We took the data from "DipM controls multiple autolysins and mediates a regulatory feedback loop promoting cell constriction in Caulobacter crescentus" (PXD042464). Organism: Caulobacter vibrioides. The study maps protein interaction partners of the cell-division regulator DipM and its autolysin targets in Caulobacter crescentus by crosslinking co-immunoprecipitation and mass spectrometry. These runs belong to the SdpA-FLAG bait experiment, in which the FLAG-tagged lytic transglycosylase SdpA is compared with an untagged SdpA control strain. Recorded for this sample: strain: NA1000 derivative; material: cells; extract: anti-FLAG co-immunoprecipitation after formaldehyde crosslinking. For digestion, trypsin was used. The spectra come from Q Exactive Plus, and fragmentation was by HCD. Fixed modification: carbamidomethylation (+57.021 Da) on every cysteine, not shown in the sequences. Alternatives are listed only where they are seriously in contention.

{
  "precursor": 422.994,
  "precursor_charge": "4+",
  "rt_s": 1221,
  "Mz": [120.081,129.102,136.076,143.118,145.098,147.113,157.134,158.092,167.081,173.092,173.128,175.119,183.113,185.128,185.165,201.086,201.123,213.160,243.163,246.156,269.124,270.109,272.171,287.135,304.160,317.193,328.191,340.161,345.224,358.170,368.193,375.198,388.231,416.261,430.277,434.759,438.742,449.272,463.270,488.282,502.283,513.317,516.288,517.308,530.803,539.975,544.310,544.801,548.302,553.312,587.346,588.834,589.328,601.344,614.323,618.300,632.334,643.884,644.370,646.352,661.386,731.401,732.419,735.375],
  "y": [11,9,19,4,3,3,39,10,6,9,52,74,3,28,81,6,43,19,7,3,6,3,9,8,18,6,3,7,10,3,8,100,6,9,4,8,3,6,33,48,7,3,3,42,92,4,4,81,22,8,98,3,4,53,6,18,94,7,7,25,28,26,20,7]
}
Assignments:
- y1 +R, 175.119
- y2 +E, 304.160
- y3 +A, 375.198
- y4 +L, 488.282
- y9++, 553.312
- y10++ +A, 588.834
- y13+++ +RTA, 502.283
- y14+++ +I, 539.975
- b2 +AI, 185.128
- b5 +RTA, 513.317
- b8++ +AQR, 434.759
- b9++ +G, 463.270
- b10++ +Y, 544.801
- b11++ +I, 601.344
- y1-NH3, 158.092
- y2-NH3, 287.135
- y3-NH3, 358.170
- a2, 157.134
- Y immonium, 136.076
Plausible peptides:
  AIRTAAQRGYILAER, 99%
Modifications: none
Molecular formula: C73H125N25O21
Matched intensity: 39%
Cleavages seen: 11 of 14
Protein: Soluble lytic murein transglycosylase SdpA (sdpA, A0A0H3C7P1)
Protein positions: 497-511
Measured neutral mass: 1687.947 Da
Order not shown by the fragments: R3-A5, Q7-R8